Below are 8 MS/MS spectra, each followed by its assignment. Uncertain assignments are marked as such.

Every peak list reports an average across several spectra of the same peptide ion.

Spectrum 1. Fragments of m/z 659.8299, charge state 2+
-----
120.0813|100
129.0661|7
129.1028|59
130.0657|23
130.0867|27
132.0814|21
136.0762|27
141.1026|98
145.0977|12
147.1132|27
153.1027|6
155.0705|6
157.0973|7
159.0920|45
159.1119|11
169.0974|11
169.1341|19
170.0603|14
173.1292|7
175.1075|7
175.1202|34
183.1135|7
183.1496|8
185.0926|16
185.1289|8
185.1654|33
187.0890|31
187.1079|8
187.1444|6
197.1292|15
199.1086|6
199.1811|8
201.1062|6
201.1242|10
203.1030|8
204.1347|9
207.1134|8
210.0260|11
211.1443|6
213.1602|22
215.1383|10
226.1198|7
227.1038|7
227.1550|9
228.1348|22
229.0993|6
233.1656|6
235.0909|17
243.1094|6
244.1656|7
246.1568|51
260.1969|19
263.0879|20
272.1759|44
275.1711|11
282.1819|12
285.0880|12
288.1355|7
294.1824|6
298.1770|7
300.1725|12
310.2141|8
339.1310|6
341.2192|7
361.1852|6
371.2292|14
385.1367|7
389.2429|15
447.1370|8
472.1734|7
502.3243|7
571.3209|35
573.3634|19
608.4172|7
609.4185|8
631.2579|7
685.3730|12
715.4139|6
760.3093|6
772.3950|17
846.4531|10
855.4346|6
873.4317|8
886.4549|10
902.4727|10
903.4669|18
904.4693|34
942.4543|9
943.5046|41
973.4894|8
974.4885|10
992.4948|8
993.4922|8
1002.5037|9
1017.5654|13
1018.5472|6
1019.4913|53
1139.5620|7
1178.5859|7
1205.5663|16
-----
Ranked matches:
1) IWDS(+27.99)TDALELK, 0.70
2) IWDST(+27.99)DALELK, 0.25
Taxon: Escherichia coli
Peaks accounted for for the first candidate:
y1-18: 129.1028
y9: 1019.4913
immonium W: 159.0920
a2: 272.1759
y8: 904.4693
y1: 147.1132
y1-17: 130.0867
y5: 573.3634
y2: 260.1969
y7-17: 772.3950
y10: 1205.5663
y3: 389.2429
y3-18: 371.2292
b2: 300.1725
y8-18: 886.4549
int. DS(+27.99)TD: 447.1370
y4: 502.3243

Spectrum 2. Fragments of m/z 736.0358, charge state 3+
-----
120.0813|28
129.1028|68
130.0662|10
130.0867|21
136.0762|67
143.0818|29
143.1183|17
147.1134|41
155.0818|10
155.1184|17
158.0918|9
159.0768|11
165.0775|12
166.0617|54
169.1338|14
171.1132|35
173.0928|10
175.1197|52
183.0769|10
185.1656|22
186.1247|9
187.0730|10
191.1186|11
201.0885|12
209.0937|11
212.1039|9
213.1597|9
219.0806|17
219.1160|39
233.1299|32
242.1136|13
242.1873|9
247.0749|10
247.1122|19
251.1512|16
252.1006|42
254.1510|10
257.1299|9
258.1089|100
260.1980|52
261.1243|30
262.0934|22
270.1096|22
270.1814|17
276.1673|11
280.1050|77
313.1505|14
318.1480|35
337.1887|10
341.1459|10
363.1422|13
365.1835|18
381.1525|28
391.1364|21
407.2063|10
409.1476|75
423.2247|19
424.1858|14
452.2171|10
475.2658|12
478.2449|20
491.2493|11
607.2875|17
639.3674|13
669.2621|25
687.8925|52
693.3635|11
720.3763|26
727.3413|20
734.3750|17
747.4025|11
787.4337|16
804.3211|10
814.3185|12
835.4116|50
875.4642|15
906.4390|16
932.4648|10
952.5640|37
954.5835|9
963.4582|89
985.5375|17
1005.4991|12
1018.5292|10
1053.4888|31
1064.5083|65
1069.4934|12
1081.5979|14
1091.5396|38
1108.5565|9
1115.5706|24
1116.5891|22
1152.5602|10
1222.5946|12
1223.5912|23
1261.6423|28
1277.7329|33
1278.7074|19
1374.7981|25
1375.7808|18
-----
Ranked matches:
1) (+27.99)-HNEPYYPPVEPARPVGDLK, 0.99
Elemental formula: C101H148N26O30
Taxon: Escherichia coli
Stretches of unproven order: P4-Y5, P8-V9, P11-D17
Peaks accounted for:
b2: 280.1050
b3: 409.1476
y1-18: 129.1028
immonium Y: 136.0762
b1: 166.0617
y2: 260.1980
y13(2+): 687.8925
y1: 147.1134
y9: 952.5640
y12: 1277.7329
a3: 381.1525
b5: 669.2621
b2-18: 262.0934
y1-17: 130.0867
b3-18: 391.1364
int. PPVE: 423.2247
y10: 1081.5979
int. PYY: 424.1858
y12(2+): 639.3674
b6-18: 814.3185
int. NEP: 341.1459
int. PVG: 254.1510
y2-18: 242.1873

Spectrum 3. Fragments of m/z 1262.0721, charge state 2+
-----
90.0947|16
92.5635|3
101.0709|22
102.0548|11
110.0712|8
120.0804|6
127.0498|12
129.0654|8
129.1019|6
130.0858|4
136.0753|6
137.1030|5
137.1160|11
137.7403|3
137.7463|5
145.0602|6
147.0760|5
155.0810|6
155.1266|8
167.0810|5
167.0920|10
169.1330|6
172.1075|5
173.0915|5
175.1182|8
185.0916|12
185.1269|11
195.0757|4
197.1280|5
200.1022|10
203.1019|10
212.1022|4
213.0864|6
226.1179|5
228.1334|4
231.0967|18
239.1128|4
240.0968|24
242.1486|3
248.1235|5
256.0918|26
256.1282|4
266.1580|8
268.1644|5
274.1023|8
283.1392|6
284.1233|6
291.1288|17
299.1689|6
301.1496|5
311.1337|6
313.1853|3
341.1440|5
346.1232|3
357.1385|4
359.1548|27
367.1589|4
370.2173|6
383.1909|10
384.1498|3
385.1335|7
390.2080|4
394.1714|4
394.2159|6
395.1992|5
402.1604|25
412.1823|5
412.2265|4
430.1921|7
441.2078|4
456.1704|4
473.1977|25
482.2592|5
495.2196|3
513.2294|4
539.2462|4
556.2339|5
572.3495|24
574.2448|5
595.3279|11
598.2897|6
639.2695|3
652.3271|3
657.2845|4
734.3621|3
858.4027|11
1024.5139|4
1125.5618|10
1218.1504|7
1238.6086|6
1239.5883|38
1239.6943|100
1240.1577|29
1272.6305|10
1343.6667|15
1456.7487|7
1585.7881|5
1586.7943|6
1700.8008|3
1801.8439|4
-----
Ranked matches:
1) TEQATTI(+31.99)DELAFTR(+31.99)PYGEQEK(+31.99), 0.60
Peaks accounted for:
b3: 359.1548
immonium Q: 101.0709
b2: 231.0967
y2-17: 291.1288
immonium E: 102.0548
a2: 203.1019
b4: 430.1921
immonium F: 120.0804
immonium Y: 136.0753
b2-18: 213.0864
b4-18: 412.1823
b3-18: 341.1440
b5-18: 513.2294

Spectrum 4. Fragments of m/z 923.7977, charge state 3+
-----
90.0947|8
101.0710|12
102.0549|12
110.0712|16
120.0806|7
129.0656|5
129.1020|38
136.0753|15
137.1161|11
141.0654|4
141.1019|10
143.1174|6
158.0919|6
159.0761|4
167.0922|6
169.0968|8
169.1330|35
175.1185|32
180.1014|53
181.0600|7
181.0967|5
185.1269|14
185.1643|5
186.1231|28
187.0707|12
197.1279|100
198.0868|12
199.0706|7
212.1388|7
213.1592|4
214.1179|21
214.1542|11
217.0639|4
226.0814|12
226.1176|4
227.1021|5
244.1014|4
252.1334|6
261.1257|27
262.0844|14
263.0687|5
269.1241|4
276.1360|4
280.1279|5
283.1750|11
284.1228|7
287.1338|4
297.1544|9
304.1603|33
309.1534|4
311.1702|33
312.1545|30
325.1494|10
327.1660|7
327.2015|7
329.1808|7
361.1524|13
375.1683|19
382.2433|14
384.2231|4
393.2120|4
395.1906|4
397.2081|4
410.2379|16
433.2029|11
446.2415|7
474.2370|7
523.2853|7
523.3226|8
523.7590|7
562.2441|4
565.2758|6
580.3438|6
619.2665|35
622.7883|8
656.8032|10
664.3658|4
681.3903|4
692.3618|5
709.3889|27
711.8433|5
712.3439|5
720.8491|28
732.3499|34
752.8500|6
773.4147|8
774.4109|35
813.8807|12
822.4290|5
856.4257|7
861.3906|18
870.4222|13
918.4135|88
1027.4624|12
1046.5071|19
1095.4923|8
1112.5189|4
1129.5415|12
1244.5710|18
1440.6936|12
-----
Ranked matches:
1) ATLGR(+10.01)IMNVLGEPVDM(+15.99)KGEIGEEER, 0.80
2) ATLGR(+10.01)IM(+15.99)NVLGEPVDMKGEIGEEER, 0.05
Taxon: Escherichia coli
Peaks accounted for for the first candidate:
y8: 918.4135
y5: 619.2665
y6: 732.3499
y2: 304.1603
y1: 175.1185
int. PVD: 312.1545
y13-64(2+): 720.8491
y9: 1046.5071
y7: 861.3906
y11-64: 1244.5710
immonium E: 102.0549
y13-64: 1440.6936
y10-64: 1129.5415
y3: 433.2029
int. GEP: 284.1228
int. NVL: 327.2015
y9(2+): 523.7590
y1-17: 158.0919
y13(2+): 752.8500
int. NVLG: 384.2231
y4: 562.2441
y2-17: 287.1338
int. LGEP: 397.2081

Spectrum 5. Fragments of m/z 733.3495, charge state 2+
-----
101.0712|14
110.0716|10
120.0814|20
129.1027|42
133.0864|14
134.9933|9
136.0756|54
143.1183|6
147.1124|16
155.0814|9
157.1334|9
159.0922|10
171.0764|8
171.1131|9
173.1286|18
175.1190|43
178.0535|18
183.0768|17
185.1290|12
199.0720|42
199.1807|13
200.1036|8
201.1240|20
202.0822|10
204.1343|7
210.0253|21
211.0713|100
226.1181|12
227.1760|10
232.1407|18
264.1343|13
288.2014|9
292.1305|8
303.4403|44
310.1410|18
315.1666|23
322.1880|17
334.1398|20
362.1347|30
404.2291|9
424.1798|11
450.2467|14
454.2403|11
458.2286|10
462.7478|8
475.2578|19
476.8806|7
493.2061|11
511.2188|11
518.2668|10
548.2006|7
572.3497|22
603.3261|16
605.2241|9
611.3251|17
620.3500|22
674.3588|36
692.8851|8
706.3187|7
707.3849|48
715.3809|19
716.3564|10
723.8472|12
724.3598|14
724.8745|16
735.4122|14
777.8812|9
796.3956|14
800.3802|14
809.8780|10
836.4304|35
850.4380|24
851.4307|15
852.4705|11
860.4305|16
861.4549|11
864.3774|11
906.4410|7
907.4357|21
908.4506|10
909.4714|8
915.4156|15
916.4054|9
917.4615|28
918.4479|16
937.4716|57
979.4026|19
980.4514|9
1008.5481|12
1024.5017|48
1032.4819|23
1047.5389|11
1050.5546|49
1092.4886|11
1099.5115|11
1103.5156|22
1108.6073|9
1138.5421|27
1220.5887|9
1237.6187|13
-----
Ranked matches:
1) (+42.01)-EGVNSTESGLQFR, 0.99
Elemental formula: C61H96N18O24
Taxon: Escherichia coli
Stretches of unproven order: E1-G2, G9-L10
Peaks accounted for:
b2-18: 211.0713
y8: 937.4716
y6: 707.3849
y9: 1024.5017
y1: 175.1190
y7: 836.4304
y10: 1138.5421
y5: 620.3500
immonium F: 120.0814
b3-18: 310.1410
y2: 322.1880
y5-17: 603.3261
immonium Q: 101.0712
y3: 450.2467
y11: 1237.6187
b4-18: 424.1798
b5-18: 511.2188
y11-17: 1220.5887

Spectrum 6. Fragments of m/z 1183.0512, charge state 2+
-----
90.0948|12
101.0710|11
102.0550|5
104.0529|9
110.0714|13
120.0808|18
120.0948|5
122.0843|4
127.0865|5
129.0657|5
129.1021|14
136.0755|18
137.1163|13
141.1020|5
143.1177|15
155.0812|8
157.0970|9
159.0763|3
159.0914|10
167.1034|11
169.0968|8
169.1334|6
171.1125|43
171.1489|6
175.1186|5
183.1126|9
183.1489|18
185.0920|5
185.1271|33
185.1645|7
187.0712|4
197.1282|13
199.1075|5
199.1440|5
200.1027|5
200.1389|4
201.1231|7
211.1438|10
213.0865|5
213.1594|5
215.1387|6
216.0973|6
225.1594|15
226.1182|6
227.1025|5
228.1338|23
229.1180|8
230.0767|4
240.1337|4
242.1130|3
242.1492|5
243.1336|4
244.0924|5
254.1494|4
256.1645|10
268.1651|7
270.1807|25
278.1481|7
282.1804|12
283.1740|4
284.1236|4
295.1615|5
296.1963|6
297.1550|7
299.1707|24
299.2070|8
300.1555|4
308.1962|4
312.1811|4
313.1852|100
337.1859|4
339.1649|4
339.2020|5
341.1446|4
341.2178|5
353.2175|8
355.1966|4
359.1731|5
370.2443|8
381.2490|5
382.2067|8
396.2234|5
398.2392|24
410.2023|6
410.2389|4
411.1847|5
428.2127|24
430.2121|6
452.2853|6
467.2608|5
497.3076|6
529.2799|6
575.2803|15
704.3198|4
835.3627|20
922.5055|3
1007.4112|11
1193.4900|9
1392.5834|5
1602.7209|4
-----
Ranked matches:
1) VAVVGAMSGPIAQ(+0.98)WGDMEFN(+0.98)GAR, 0.50
2) VAVVGAMSGPIAQWGDMEFN(+0.98)GAR(+0.98), 0.05
Peaks accounted for for the first candidate:
b2: 171.1125
b3: 270.1807
immonium F: 120.0808
a2: 143.1177
immonium W: 159.0914
immonium M: 104.0529
b6: 497.3076
y1: 175.1186
immonium E: 102.0550

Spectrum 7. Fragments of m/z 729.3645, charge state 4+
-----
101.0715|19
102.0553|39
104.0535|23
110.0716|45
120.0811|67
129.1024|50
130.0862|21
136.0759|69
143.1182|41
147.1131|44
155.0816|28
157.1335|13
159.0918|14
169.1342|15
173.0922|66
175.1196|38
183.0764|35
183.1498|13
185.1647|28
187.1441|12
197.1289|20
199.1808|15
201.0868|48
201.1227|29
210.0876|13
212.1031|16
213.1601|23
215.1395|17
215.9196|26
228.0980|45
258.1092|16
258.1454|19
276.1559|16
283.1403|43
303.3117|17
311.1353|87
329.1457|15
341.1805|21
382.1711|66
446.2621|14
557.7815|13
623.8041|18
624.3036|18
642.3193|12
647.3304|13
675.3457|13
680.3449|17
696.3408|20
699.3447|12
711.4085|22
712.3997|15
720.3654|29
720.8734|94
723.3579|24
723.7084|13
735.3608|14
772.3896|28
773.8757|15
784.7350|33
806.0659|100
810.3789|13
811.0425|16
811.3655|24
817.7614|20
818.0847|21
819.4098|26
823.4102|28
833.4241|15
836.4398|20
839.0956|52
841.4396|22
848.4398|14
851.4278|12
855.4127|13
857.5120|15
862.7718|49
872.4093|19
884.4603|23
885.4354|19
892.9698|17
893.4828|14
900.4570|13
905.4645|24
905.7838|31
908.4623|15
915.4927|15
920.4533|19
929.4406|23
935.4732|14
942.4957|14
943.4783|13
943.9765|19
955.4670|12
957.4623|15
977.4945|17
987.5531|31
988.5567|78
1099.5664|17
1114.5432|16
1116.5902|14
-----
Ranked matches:
1) EAGAAVTLDGDRAFGQVAAHEAM(+15.99)ALGIEK, 0.99
Elemental formula: C124H200N36O43S
Taxon: Escherichia coli
Stretches of unproven order: E1-A2, L8-D9, D11-A19, A22-L25, G26-I27
Peaks accounted for:
y23(3+): 806.0659
b4-18: 311.1353
immonium F: 120.0811
a2: 173.0922
b5-18: 382.1711
y24(3+): 839.0956
y1-18: 129.1024
y25(3+): 862.7718
b2: 201.0868
immonium H: 110.0716
y1: 147.1131
a1: 102.0553
b2-18: 183.0764
y27(3+) M+1: 905.7838
y22(3+): 772.3896
y27(3+): 905.4645
immonium M: 104.0535
y1-17: 130.0862
y20(3+): 696.3408
immonium Q: 101.0715
y2-18: 258.1454
b10: 885.4354
y9: 977.4945
y10: 1114.5432
y2: 276.1559
b3: 258.1092
b4: 329.1457
y4: 446.2621
y8: 848.4398
y10(2+): 557.7815

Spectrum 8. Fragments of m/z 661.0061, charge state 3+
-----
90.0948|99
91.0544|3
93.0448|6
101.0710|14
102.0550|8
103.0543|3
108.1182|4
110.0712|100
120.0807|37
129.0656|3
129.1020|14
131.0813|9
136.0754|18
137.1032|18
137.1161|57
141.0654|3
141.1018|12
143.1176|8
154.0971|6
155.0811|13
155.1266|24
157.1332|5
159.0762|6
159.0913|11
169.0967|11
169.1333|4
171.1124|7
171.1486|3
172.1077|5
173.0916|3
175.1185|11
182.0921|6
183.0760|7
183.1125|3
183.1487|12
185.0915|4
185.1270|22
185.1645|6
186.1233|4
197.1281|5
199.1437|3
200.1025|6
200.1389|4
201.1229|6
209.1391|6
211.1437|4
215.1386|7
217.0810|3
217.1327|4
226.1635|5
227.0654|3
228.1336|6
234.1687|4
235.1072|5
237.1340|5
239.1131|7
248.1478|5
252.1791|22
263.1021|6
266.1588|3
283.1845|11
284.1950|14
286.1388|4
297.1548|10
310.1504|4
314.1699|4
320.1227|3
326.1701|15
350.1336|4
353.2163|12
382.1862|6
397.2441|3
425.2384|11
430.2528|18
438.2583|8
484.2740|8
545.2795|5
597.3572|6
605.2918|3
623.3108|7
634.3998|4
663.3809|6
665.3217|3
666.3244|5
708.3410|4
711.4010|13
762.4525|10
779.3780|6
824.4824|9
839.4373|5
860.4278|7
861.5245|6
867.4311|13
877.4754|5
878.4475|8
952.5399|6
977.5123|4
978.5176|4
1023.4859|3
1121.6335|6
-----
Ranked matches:
1) K(+8.01)EDELPFHVVAYDFGAK(+8.01), 0.99
Elemental formula: C80[13C]12H133N17[15N]4O27
Taxon: Escherichia coli
Stretches of unproven order: K1-E2, D3-L5, P6-F7
Peaks accounted for:
immonium H: 110.0712
y1-18: 137.1161
immonium F: 120.0807
y1: 155.1266
y4: 430.2528
immonium Y: 136.0754
b7: 867.4311
y3: 283.1845
y8: 878.4475
immonium E: 102.0550
b5: 623.3108
int. PFH: 382.1862
y7: 779.3780
y2-17: 209.1391
b3-18(2+): 182.0921
a7: 839.4373
b2-18: 248.1478
y2: 226.1635
y5: 545.2795
y9 M+1: 978.5176
y6: 708.3410
y9: 977.5123
int. AYD: 350.1336
b2: 266.1588
int. DFG: 320.1227

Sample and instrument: The sample under study is from Escherichia coli. MS2 fragmentation method: HCD.